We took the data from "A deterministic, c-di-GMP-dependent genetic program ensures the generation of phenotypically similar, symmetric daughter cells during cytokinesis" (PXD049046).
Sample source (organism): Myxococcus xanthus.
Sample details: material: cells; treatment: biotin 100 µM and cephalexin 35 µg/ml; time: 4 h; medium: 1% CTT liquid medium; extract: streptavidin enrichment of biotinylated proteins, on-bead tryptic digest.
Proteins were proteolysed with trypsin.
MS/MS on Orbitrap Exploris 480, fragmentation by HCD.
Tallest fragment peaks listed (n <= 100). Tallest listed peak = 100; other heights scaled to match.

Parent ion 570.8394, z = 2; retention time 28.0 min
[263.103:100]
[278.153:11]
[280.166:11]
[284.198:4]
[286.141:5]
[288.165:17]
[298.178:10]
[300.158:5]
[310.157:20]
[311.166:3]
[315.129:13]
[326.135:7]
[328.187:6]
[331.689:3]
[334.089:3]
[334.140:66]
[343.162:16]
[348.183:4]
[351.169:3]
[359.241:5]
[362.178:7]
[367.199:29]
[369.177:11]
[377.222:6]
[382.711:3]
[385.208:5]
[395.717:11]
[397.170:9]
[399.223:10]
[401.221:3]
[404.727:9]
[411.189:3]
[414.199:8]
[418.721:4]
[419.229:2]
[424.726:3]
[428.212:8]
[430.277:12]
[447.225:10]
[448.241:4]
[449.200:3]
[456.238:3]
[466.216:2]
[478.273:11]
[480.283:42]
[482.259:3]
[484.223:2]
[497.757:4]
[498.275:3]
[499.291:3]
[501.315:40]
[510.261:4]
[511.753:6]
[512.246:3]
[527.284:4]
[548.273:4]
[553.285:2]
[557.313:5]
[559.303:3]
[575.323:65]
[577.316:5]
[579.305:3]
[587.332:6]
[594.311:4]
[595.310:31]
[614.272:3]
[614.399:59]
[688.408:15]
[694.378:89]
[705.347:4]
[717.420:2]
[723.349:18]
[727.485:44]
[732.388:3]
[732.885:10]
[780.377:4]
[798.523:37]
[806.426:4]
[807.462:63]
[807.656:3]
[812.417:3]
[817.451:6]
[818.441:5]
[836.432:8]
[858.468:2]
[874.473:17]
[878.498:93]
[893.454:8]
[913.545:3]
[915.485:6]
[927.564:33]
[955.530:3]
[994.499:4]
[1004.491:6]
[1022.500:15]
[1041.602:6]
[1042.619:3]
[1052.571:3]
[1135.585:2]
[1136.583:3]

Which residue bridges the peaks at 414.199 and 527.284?
gap=113.085; residue=leucine or isoleucine (L/I); residue mass=113.084

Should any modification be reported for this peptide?
None.

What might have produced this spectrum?
VNEALIAALAR, 0.99

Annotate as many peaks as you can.
315.129 int(NEA)
326.135 b3-NH3
343.162 b3
359.241 y3
397.170 b4-NH3
414.199 b4
428.212 int(NEAL)
430.277 y4
499.291 a5
501.315 y5
510.261 b5-NH3
527.284 b5
614.399 y6
694.378 b7-NH3
727.485 y7
798.523 y8
878.498 b9-NH3
927.564 y9
1041.602 y10
Probable co-eluting peptide: DFAIVDIGYK [z=2] - b2 263.103, b3 334.140, y3 367.199, b4 447.225, y4 480.283, y5 595.310, y7 807.462